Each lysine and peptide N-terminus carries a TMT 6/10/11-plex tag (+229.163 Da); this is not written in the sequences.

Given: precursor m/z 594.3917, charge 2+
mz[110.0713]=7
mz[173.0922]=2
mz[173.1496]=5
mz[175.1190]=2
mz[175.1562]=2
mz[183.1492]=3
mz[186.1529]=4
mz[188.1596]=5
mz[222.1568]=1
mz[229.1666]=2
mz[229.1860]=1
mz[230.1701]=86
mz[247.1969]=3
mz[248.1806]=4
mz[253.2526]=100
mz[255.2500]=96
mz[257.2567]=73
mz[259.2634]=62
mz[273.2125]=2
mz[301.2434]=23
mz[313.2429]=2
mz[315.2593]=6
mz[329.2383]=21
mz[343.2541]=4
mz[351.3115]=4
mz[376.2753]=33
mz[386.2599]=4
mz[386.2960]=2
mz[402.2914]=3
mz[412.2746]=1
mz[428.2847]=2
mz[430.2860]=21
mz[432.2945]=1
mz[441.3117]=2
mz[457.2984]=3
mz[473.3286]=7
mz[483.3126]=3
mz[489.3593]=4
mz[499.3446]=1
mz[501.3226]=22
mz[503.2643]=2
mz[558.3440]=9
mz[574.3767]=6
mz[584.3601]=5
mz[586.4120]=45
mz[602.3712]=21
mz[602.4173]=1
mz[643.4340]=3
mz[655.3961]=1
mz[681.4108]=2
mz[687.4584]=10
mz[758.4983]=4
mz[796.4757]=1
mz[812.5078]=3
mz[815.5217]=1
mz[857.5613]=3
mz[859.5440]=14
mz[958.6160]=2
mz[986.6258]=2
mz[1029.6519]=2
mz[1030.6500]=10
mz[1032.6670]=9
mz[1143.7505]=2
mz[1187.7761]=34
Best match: VTATPIK (0.99)
Chemical formula: C49[13C]8H100N10[15N]2O14
Calculated monoisotopic mass: 1186.7691 Da
Mass error: -0.2 ppm
Matched intensity: 45%
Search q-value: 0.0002
Source protein: NAP1- protein 2 (KIW84_055491, A0A9D5AJU2)
Organism: Pisum sativum
Order not fixed by the main ion series: none
Ion assignments: tag ion 230.17; y3 586.41; precursor 1187.78; y1 376.28; a1 301.24; b3 501.32; b2 430.29; b4 602.37; b1 329.24; y6 859.54; y4 687.46; a3 473.33; a4 574.38; b4-H2O 584.36; y5 758.50; y2 489.36; b3-H2O 483.31; b6 812.51; a2 402.29; b5-H2O 681.41; b2-H2O 412.27

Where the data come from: The sample under study is from Lathyrus oleraceus subsp. oleraceus. Recorded for this sample: material: seed protein isolate. The enzyme used for digestion was trypsin. Instrument used: Q Exactive.